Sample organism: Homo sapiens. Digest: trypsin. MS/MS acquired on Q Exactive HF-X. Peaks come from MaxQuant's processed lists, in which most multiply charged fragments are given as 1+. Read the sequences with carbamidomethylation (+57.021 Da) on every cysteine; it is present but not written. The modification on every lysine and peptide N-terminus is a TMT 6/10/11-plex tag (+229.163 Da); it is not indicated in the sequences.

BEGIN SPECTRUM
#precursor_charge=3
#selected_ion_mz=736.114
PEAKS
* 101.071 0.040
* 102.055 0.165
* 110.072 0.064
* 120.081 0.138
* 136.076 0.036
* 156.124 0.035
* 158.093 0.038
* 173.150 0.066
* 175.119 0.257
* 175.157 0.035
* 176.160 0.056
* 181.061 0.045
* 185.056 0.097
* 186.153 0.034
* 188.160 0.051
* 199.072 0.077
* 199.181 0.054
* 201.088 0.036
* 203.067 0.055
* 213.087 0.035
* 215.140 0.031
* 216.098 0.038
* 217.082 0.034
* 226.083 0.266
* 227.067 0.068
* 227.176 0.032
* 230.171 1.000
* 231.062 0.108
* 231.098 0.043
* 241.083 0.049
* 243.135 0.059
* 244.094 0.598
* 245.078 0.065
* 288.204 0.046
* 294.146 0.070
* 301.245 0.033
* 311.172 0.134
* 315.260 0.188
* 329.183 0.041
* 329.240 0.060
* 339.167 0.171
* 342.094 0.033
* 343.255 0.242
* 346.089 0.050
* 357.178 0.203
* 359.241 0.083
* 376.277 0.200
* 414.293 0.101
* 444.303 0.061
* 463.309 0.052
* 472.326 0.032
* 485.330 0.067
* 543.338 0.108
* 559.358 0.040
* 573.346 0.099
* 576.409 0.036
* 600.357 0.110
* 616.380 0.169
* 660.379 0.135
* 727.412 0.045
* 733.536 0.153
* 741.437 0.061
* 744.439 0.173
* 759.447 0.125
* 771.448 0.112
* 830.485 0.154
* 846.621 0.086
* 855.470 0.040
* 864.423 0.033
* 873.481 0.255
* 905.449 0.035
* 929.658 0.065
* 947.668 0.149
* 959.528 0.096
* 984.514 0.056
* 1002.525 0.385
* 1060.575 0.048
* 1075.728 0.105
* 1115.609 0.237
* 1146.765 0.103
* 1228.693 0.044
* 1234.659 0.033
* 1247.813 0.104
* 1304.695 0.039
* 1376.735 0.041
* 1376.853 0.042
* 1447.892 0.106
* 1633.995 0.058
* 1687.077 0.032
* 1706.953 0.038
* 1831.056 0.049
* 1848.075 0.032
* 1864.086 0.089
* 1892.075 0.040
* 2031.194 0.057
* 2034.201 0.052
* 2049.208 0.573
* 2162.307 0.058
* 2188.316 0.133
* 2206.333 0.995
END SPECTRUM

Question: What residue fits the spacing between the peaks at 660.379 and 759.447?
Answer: The interval measures 99.068 and matches valine (V), residue mass 99.068.

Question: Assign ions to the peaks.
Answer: 376.277 is y1 +K; 733.536 is y2 +K; 846.621 is y3 +I; 947.668 is y4 +T; 1075.728 is y5 +Q; 1146.765 is y6 +A; 1247.813 is y7 +T; 1376.853 is y8 +E; 1447.892 is y9 +A; 1633.995 is y11 +SV; 1864.086 is y13 +TE; 343.255 is b1 +I; 444.303 is b2 +T; 573.346 is b3 +E; 660.379 is b4 +S; 759.447 is b5 +V; 830.485 is b6 +A; 959.528 is b7 +E; 1060.575 is b8 +T; 1831.056 is b13; 929.658 is y4-H2O; 741.437 is b5-H2O; 315.260 is a1; 2206.333 is prec; 101.071 is imm Q; 102.055 is imm E; 230.171 is cleaved tag

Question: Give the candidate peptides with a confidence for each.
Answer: {"ITESVAETAQTIKK": "almost certain, 99%"}

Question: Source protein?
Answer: Synapse-associated protein 1 (SYAP1, Q96A49), residues 72 to 85.

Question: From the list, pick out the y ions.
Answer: y1, y2, y3, y4, y5, y6, y7, y8, y9, y11 and y13.